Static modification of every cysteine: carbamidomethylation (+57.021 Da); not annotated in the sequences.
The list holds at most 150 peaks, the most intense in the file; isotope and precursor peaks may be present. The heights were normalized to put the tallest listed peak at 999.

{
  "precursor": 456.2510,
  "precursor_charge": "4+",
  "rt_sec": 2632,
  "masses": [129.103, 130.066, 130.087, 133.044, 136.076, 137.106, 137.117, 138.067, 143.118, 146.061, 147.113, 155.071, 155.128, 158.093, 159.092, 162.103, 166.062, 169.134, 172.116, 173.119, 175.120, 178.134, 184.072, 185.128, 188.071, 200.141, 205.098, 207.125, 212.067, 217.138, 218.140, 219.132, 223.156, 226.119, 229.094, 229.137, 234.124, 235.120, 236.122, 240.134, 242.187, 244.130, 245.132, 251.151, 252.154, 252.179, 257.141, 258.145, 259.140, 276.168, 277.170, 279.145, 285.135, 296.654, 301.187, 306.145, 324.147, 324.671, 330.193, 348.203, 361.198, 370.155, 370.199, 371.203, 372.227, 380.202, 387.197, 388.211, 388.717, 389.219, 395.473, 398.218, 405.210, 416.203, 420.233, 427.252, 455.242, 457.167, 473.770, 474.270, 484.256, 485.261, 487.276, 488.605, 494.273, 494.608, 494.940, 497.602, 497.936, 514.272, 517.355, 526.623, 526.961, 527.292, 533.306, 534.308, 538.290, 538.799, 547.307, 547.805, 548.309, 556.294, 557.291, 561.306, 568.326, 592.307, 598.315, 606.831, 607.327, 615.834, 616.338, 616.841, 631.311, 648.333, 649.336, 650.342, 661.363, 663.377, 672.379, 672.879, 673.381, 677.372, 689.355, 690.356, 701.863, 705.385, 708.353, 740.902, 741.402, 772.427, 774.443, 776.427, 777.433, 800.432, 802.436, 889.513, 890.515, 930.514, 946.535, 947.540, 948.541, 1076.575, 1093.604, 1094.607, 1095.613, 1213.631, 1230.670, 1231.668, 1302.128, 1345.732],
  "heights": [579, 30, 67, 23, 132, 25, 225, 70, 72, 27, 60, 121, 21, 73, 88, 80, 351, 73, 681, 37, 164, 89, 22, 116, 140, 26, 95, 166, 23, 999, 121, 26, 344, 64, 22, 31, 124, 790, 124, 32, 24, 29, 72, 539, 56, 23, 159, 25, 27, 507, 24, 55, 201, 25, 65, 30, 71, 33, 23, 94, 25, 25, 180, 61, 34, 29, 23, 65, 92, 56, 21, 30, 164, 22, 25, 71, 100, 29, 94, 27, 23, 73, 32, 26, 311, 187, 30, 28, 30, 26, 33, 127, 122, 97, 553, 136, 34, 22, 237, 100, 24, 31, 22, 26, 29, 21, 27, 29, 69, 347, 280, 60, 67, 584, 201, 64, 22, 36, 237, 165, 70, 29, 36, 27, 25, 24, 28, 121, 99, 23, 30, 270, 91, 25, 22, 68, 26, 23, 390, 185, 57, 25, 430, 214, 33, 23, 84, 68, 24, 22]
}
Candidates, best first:
1. MLPHLHFGLKDKETR, probability 99%
Modifications: none; Calculated monoisotopic mass: 1820.9720 Da; Explained intensity: 71%; Organism: Homo sapiens; Observed mass: 1820.975 Da; Order not fixed by the main ion series: M1-L2
Fragment ions:
- y1-NH3, 158.09
- y1, 175.12
- int(FG), 205.10
- int(PH-CO), 207.13
- a2, 217.14
- a2 M+1, 218.14
- int(HL-CO), 223.16
- int(PH), 235.12
- int(PH) M+1, 236.12
- int(KE-H2O), 240.13
- int(LK), 242.19
- int(KD), 244.13
- b2, 245.13
- int(HL), 251.15
- int(HL) M+1, 252.15
- int(HF-CO), 257.14
- int(KE), 258.15
- y2-NH3, 259.14
- y2, 276.17
- y2 M+1, 277.17
- int(HF), 285.14
- y5(2+), 324.67
- int(LPH), 348.20
- int(KDK), 372.23
- y6-NH3(2+), 380.20
- y3-H2O, 387.20
- int(HLH), 388.21
- y6(2+), 388.72
- y6(2+) M+1, 389.22
- int(LHF), 398.22
- y3, 405.21
- int(LHFG), 455.24
- y8(2+), 473.77
- y8(2+) M+1, 474.27
- int(PHLH), 485.26
- y12(3+), 494.27
- y12(3+) M+1, 494.61
- y12(3+) M+2, 494.94
- y13(3+), 526.62
- y13(3+) M+1, 526.96
- y13(3+) M+2, 527.29
- y4, 533.31
- y4 M+1, 534.31
- y9(2+), 547.31
- y9(2+) M+1, 547.81
- y9(2+) M+2, 548.31
- y10-H2O(2+), 606.83
- y10-NH3(2+), 607.33
- y10(2+), 615.83
- y10(2+) M+1, 616.34
- y10(2+) M+2, 616.84
- y5-NH3, 631.31
- y5, 648.33
- y5 M+1, 649.34
- y5 M+2, 650.34
- y11-H2O(2+), 663.38
- y11(2+), 672.38
- y11(2+) M+1, 672.88
- y11(2+) M+2, 673.38
- int(PHLHFG), 689.36
- int(PHLHFG) M+1, 690.36
- y12(2+), 740.90
- y12(2+) M+1, 741.40
- y6, 776.43
- y6 M+1, 777.43
- y7, 889.51
- y7 M+1, 890.52
- y8, 946.54
- y8 M+1, 947.54
- y8 M+2, 948.54
- y9-NH3, 1076.58
- y9, 1093.60
- y9 M+1, 1094.61
- y9 M+2, 1095.61
- y10-NH3, 1213.63
- y10, 1230.67
- y10 M+1, 1231.67

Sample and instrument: In terms of species, the sample is from Homo sapiens. Recorded for this sample: material: cultured colon cancer cells; method: Q Exactive LC-MS/MS. Precursors were fragmented using HCD.